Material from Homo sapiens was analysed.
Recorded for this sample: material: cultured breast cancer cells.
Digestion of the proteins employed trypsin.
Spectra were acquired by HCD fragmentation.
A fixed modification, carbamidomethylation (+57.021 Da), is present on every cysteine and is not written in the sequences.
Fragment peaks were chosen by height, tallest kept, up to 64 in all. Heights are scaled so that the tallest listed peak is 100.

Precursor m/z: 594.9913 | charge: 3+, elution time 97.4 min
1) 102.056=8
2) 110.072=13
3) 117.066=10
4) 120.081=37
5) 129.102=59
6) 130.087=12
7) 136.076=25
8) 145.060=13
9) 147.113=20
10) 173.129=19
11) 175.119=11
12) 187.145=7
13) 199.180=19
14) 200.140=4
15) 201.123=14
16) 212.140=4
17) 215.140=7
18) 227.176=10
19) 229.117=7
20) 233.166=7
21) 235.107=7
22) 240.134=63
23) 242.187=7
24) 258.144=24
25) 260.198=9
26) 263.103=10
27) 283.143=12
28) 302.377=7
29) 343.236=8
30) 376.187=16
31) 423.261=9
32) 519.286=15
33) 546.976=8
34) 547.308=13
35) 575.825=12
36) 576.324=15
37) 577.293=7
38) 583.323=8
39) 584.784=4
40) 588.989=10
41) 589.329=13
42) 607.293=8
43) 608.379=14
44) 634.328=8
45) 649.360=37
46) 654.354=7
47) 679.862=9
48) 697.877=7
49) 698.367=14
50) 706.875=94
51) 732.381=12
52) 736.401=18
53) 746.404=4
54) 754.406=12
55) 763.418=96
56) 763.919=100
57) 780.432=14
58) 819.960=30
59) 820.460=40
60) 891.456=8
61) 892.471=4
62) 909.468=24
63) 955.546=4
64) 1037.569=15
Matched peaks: imm. E (102.056), a(2) (117.066), imm. F (120.081), y(1)-H2O (129.102), y(1)-NH3 (130.087), imm. Y (136.076), b(2) (145.060), y(1) (147.113), int. SL-CO (173.129), int. LL-CO (199.180), int. SL (201.123), int. LL (227.176), int. LD (229.117), int. DF-CO (235.107), b(3)-H2O (240.134), y(2)-H2O (242.187), b(3) (258.144), y(2) (260.198), int. DF (263.103), int. LDF (376.187), y(3) (423.261), y(9)^2+ (519.286), y(14)^3+ (546.976), y(14)^3+ iso1 (547.308), y(10)^2+ (575.825), y(10)^2+ iso1 (576.324), prec-H2O^3+ (588.989), prec-H2O^3+ iso1 (589.329), y(5) (608.379), y(11)^2+ (649.360), y(12)-H2O^2+ (697.877), y(12)-NH3^2+ (698.367), y(12)^2+ (706.875), b(7) (746.404), y(13)-H2O^2+ (754.406), y(13)^2+ (763.418), y(13)^2+ iso1 (763.919), y(7) (780.432), y(14)^2+ (819.960), y(14)^2+ iso1 (820.460), y(8)-H2O (891.456), y(8) (909.468), y(9) (1037.569)
Shortlist:
1) GSLLDFLKEGDGKYLK	0.99
Monoisotopic mass: 1781.9564 Da
Mass error: -2.4 ppm
Share of listed intensity explained: 86%
Backbone bonds with an ion: 12 of 15
From protein: Tyrosine-protein kinase Yes (YES1, P07947)
Location: 354-369
Organism: Homo sapiens
Observed mass: 1781.952 Da
Stretches of unproven order: G1-S2, G10-D11, G12-K13